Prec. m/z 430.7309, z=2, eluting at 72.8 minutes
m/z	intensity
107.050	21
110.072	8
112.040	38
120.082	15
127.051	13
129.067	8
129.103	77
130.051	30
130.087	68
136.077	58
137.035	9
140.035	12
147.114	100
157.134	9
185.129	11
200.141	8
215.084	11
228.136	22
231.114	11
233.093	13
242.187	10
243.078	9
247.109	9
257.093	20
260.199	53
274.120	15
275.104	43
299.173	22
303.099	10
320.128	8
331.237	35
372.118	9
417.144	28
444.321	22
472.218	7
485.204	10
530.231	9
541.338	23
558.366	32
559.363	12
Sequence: WDDLLAK
Confidence: 80%
Precursor neutral mass: 859.447 Da
Peak labels:
y1 147.11
y3 331.24
y4 444.32
b3 417.14
b4 530.23
y1-H2O 129.10
y1-NH3 130.09
y2-H2O 200.14
y5-H2O 541.34
a2 274.12

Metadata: The specimen is from Bombyx mori. Sample details: material: whole animal; time: egg, freshly laid (white); stage: egg. The protease used was trypsin. The fragmentation method was HCD, and the measurements were made on Orbitrap Exploris 480.